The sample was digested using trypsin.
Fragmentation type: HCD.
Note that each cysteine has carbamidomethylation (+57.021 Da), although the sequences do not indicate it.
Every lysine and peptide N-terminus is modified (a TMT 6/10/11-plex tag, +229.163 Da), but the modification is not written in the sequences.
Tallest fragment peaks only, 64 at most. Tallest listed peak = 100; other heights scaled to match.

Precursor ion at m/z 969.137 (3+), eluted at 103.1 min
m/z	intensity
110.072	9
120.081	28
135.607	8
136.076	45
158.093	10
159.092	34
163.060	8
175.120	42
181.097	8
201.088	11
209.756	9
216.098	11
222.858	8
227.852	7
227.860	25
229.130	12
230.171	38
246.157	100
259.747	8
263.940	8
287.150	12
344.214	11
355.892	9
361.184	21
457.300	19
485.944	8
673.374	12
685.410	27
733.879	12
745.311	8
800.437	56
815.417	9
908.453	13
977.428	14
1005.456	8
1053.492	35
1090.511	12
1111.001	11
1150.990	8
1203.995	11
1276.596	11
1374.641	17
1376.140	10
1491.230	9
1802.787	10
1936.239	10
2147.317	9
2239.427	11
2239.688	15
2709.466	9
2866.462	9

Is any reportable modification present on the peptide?
None to report.

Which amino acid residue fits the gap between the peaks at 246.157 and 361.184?
The difference is 115.027, which corresponds to aspartate (D), residue mass 115.027.

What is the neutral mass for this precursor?
(m/z − 1.00728) × 3 = 2904.389 Da.

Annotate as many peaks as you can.
175.120 y1 +R | 246.157 y2 +A | 361.184 y3 +D | 181.097 y3(2+) | 977.428 y9 | 1090.511 y10 +L | 1276.596 y11 +W | 1053.492 y17(2+) | 1111.001 y18(2+) +D | 344.214 b1 +N | 457.300 b2 +I | 685.410 b4 +LD | 800.437 b5 +D | 733.879 b10(2+) | 815.417 b11(2+) +Y | 908.453 b12(2+) +W | 158.093 y1-17 | 229.130 y2-17 | 745.311 y7-17 | 201.088 internal-EA | 216.098 internal-SQ | 120.081 immonium F | 136.076 immonium Y | 159.092 immonium W | 230.171 tag ion

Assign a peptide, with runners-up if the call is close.
NILDDFREAYYWLSQNTADDAR (0.99)

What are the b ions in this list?
b1, b2, b4, b5, b10, b11 and b12.

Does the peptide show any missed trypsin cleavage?
No cut occurred after R7, so the count is 1.

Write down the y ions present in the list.
y1, y2, y3, y9, y10, y11, y17 and y18.

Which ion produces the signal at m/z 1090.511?
At m/z 1090.511: y10, corresponding to the last 10 residues (LSQNTADDAR), charge 1+.